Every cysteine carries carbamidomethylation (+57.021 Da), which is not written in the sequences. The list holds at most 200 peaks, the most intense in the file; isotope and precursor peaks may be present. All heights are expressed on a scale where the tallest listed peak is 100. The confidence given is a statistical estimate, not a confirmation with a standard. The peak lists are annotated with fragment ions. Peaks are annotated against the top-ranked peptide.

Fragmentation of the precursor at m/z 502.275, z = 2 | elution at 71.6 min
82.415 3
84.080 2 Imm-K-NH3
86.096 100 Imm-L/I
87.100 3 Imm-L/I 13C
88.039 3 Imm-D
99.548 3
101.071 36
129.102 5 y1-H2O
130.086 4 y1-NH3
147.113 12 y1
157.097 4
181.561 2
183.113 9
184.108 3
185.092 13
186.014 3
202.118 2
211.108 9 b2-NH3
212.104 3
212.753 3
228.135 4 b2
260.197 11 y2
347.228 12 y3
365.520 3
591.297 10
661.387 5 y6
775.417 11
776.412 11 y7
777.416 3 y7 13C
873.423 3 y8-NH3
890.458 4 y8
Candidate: LNDSNLSLK
ID confidence: 0.99
Modifications: none | Calculated monoisotopic mass: 1002.5346 Da | Matched intensity: 64% | Bond coverage: 6 of 8 | Species: Helicobacter pylori | Neutral mass: 1002.535 Da | Stretches of unproven order: S4-L6

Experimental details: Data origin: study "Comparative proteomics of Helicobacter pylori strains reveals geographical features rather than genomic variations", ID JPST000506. Sample conditions: organism: Helicobacter pylori. For digestion, trypsin was used.